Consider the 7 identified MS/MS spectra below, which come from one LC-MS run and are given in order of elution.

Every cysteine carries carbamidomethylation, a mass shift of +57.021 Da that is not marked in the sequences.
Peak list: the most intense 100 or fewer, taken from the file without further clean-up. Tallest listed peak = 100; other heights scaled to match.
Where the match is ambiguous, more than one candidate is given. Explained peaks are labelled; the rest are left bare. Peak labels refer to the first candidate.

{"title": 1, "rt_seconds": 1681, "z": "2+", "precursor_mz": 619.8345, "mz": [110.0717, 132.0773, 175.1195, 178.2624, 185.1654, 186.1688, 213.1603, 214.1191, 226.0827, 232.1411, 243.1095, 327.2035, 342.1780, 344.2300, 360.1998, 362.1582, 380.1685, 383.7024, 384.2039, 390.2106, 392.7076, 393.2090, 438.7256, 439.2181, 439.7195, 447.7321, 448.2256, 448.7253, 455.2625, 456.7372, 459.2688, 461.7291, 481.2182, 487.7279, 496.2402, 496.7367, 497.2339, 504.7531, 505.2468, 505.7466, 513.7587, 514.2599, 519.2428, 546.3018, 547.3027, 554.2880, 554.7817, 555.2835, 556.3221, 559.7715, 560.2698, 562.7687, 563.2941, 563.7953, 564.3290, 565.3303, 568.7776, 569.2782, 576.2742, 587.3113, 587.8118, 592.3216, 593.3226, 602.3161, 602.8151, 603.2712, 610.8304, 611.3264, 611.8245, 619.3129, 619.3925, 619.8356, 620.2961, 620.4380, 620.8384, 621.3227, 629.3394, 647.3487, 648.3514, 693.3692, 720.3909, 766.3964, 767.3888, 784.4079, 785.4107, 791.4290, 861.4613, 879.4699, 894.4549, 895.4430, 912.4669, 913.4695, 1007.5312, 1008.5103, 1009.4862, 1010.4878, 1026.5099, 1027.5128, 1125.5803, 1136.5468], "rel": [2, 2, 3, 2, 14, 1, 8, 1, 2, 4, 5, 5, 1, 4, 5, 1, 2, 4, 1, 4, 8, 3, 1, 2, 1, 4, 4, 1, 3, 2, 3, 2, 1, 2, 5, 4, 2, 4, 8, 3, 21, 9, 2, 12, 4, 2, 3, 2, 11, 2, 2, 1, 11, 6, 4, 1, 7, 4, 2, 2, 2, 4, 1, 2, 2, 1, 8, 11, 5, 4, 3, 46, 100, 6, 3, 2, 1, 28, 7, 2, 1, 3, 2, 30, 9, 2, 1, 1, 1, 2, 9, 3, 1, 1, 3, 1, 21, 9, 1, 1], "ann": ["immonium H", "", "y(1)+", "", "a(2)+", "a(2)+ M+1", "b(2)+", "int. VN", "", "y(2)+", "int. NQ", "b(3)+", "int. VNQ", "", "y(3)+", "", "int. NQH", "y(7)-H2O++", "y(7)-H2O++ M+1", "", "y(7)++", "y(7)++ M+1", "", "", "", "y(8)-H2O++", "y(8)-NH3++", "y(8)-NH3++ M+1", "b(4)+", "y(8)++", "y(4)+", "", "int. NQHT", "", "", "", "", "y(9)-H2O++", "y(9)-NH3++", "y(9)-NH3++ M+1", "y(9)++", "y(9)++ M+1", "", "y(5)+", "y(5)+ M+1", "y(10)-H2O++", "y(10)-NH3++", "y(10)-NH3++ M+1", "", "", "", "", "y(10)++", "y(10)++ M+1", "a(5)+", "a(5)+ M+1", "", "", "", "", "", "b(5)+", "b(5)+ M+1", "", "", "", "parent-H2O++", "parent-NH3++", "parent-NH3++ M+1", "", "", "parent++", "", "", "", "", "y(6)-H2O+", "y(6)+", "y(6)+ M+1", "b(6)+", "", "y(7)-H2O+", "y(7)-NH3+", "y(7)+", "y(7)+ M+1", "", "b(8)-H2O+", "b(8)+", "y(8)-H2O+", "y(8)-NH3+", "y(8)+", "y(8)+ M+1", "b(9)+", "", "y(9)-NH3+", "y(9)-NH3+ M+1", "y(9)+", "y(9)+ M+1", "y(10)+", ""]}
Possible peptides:
* IVNQHTSVQGR - confident, 99%

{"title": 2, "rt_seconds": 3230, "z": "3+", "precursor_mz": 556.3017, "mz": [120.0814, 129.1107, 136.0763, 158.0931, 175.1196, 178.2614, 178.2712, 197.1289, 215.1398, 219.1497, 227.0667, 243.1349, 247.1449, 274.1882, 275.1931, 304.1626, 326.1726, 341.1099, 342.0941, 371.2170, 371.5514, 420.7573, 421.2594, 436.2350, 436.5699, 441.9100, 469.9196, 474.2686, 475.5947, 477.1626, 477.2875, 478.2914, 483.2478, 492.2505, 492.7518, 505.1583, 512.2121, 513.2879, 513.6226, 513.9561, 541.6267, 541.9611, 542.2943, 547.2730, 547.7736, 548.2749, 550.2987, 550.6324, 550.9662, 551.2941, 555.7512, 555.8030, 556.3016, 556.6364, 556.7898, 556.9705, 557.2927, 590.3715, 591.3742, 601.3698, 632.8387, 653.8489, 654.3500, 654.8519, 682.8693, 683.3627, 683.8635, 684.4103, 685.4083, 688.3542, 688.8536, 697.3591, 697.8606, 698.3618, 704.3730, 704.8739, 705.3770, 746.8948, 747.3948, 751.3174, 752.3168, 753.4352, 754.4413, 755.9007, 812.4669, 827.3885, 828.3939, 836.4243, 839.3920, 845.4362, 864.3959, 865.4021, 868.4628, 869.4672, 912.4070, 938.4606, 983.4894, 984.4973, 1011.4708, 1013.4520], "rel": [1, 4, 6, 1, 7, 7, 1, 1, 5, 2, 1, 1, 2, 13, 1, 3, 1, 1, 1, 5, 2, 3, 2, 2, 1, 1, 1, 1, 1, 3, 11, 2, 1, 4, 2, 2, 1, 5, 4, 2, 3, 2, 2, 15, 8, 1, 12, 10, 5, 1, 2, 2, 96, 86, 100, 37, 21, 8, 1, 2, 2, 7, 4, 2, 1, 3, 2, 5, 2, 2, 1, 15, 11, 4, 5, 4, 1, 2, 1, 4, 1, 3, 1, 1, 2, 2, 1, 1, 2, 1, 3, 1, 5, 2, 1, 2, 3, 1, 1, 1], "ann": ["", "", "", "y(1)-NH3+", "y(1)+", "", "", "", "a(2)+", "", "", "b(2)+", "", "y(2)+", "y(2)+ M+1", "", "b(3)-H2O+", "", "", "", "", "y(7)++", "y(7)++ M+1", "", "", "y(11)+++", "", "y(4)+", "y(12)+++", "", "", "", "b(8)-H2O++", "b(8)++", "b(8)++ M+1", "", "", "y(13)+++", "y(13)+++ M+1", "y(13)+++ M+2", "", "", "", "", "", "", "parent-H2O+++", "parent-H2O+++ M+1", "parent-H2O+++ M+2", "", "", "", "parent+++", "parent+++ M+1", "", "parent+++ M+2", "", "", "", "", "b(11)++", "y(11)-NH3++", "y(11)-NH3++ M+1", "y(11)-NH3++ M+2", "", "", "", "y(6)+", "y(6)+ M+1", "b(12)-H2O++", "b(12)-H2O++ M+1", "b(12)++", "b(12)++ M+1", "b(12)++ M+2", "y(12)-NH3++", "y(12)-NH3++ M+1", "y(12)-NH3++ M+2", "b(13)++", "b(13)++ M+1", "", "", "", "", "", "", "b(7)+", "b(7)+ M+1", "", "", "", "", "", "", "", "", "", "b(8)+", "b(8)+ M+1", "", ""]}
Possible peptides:
* EITPDRDRPIAEVR - confident, 99%

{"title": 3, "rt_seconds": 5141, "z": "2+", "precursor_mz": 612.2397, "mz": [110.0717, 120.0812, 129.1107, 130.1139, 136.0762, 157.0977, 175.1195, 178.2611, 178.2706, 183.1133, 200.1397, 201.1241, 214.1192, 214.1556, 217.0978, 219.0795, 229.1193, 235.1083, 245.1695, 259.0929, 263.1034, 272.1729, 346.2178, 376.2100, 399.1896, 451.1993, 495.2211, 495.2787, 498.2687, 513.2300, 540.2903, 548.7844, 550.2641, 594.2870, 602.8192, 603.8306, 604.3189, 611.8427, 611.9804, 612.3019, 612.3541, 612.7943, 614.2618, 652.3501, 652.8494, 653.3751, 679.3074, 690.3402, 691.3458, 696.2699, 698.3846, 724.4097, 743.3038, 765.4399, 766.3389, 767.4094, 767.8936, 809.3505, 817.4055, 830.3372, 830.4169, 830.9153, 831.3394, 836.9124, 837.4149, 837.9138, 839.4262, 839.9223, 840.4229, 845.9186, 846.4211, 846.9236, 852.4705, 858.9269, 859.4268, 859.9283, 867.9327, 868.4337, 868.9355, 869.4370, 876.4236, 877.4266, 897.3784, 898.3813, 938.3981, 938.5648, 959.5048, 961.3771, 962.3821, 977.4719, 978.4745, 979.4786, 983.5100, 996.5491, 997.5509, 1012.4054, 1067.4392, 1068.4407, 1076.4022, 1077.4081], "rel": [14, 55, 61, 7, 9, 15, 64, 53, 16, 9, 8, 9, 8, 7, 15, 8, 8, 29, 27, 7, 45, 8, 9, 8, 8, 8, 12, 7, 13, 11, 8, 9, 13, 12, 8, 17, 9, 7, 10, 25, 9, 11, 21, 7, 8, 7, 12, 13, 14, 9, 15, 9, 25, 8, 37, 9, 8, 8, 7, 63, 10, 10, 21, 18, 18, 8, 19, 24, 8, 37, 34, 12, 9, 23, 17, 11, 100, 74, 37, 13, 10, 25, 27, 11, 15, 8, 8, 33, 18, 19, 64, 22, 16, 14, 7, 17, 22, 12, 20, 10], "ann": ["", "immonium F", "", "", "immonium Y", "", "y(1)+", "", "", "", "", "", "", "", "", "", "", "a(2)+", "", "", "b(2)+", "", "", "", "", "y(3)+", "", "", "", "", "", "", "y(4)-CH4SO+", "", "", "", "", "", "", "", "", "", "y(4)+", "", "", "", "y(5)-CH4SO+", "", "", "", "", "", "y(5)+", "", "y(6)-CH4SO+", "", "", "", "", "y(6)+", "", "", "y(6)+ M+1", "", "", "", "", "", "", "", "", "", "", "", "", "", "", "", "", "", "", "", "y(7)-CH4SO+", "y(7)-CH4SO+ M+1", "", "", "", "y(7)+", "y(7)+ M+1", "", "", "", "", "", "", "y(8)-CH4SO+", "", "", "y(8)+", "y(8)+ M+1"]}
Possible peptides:
* FDMSEYM(+15.99)ER - confident, 99%

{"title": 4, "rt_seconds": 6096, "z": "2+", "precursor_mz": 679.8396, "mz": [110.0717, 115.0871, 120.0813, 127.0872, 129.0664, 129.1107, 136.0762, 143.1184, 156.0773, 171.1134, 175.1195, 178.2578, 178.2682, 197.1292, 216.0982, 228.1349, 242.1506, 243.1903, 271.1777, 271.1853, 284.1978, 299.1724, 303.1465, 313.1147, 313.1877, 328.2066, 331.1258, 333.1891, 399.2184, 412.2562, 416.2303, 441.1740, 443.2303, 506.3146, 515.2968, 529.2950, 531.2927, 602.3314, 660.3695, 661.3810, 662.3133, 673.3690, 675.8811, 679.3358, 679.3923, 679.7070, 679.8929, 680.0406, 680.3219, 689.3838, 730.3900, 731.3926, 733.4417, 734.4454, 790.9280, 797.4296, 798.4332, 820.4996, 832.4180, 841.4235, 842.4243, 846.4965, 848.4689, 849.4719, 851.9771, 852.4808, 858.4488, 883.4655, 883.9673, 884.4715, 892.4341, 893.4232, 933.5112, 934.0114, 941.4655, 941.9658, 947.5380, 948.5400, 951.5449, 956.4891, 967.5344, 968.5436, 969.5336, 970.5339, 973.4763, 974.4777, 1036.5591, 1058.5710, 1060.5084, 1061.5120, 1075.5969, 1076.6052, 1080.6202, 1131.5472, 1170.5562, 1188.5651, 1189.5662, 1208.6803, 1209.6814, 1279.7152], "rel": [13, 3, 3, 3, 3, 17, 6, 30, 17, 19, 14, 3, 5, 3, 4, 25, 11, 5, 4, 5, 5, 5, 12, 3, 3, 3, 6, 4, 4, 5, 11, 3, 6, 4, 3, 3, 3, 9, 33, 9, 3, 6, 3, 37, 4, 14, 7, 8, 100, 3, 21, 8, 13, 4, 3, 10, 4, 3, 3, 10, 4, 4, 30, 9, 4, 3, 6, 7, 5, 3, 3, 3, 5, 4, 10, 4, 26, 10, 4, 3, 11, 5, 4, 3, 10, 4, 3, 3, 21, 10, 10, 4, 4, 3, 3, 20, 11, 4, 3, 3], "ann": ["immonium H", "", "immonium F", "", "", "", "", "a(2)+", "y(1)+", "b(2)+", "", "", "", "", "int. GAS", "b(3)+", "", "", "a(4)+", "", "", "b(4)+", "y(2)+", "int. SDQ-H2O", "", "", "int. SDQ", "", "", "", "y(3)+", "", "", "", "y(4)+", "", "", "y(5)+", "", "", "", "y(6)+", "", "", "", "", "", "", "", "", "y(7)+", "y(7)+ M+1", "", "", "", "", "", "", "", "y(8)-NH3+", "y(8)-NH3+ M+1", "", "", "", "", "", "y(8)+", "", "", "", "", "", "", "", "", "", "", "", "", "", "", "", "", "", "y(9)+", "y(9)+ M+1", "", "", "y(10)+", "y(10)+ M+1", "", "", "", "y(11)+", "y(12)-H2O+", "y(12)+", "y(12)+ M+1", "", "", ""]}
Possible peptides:
* AVGASDQGASVLFH - confident, 99%

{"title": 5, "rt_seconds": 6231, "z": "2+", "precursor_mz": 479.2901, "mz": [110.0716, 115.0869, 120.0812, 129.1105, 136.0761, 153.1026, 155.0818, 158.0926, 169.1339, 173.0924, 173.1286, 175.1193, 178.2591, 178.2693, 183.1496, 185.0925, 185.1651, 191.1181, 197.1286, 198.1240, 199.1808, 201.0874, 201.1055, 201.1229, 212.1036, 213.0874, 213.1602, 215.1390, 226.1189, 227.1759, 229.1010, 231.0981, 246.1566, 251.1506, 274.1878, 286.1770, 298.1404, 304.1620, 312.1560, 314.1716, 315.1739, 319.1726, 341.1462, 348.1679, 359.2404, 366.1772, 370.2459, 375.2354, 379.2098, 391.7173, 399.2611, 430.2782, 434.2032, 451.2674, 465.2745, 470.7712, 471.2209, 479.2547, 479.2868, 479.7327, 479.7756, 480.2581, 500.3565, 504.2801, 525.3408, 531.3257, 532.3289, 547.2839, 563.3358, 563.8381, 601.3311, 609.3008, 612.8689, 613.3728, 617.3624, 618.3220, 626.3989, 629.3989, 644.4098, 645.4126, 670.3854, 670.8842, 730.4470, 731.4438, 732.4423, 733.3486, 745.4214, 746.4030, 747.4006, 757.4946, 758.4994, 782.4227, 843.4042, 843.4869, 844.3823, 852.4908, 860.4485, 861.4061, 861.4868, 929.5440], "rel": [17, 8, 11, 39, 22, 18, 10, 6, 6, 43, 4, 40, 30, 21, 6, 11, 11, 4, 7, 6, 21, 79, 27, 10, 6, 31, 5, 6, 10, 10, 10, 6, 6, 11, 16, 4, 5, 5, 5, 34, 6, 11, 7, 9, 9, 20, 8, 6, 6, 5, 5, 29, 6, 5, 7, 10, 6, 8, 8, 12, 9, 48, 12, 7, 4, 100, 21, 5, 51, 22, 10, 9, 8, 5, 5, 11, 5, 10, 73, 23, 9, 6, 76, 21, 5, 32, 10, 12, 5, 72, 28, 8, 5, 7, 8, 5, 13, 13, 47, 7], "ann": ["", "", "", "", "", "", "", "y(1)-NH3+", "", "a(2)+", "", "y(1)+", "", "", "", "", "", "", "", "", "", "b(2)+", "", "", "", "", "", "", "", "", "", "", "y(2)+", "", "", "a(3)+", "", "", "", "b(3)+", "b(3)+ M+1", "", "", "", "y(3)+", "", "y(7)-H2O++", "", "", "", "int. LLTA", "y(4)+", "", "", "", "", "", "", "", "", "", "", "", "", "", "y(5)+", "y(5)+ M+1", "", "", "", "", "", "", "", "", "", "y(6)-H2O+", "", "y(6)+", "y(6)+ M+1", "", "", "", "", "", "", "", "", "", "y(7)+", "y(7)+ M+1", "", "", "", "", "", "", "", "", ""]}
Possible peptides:
* AELLTALAR - confident, 99%

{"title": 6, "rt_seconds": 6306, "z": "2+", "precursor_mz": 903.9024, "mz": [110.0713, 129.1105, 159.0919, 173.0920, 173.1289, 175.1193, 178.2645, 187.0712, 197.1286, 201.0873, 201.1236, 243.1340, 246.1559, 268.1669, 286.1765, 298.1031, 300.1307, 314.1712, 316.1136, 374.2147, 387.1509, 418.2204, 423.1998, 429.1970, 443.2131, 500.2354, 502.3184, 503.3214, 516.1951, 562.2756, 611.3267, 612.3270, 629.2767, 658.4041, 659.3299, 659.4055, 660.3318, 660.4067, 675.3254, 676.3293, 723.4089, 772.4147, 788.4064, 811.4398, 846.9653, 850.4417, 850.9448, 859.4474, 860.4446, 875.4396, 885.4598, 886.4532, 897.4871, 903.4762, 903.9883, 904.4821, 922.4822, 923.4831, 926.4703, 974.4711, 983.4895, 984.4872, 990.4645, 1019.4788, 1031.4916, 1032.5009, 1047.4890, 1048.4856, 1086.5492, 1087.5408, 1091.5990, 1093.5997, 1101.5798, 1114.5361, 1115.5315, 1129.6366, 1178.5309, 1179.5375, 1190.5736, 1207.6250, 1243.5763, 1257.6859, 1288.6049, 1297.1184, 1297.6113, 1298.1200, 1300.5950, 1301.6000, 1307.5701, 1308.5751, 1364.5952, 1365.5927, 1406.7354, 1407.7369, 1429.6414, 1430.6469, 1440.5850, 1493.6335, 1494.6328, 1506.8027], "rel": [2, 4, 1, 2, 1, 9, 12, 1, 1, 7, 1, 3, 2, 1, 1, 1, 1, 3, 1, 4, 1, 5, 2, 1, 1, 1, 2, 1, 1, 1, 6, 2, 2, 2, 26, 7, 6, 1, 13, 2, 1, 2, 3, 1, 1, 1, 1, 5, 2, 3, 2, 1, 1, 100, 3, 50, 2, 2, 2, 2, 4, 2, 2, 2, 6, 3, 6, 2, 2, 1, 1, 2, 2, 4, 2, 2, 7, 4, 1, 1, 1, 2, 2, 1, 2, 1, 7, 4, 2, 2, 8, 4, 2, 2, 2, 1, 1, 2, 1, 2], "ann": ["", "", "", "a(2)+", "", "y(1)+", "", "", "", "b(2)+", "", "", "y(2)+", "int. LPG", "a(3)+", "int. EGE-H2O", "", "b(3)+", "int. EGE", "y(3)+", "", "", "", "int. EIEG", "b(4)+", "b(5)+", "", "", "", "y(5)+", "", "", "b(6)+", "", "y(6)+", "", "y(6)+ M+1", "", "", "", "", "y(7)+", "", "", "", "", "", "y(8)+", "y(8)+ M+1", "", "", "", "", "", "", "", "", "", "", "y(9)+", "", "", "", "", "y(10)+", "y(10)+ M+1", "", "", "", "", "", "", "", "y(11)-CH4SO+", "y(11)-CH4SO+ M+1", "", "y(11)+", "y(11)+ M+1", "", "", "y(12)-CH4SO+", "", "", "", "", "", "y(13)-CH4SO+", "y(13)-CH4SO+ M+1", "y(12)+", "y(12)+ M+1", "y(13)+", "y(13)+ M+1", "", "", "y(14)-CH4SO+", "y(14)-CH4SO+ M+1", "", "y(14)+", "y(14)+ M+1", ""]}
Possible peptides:
* AEIEGEM(+15.99)GDSLPGMQAR - confident, 99%

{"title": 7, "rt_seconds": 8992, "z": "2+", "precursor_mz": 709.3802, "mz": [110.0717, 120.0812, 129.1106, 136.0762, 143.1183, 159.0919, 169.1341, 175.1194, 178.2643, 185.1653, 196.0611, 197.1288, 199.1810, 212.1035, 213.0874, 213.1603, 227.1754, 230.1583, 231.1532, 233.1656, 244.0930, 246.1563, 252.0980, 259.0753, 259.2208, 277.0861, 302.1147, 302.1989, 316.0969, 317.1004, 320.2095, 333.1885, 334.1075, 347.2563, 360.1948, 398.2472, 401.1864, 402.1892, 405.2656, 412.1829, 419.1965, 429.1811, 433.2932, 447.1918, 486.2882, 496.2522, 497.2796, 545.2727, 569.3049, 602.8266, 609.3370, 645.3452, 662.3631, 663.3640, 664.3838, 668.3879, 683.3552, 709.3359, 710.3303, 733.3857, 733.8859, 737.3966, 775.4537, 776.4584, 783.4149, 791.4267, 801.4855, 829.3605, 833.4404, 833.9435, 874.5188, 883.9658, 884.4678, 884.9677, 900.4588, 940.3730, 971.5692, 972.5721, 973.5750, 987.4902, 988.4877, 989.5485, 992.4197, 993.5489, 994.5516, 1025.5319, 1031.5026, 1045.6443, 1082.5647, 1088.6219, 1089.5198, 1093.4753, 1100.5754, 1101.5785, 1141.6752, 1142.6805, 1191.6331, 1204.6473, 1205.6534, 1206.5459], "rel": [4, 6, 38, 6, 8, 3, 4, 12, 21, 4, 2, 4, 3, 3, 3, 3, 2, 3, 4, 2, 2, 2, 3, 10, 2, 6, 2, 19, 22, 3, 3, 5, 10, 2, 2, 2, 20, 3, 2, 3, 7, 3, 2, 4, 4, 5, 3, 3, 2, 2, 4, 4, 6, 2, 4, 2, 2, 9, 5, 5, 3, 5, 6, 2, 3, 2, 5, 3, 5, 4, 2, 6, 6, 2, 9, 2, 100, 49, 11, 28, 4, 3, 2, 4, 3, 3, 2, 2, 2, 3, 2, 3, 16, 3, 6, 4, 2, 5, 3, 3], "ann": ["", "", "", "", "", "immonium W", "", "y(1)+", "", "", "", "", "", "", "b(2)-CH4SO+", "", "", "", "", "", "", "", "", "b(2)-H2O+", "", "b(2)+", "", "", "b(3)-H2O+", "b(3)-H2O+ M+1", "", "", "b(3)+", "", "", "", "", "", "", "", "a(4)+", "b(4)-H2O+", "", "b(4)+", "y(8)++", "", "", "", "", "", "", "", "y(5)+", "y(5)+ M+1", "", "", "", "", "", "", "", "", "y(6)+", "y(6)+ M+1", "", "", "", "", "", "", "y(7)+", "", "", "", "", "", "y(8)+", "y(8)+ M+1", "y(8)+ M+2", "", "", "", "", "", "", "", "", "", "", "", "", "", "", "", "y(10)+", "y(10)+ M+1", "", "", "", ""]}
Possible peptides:
* EM(+15.99)GIPVITWTVR - confident, 99%

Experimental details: The sample derives from Rhizobium etli CFN 42. Conditions of this sample: strain: CFN42; material: free-living cells; setting: free-living culture; time: 6 h growth; medium: minimal medium with ammonium chloride and succinate. For digestion, trypsin was used. Mass spectrometer LTQ, fragmentation HCD.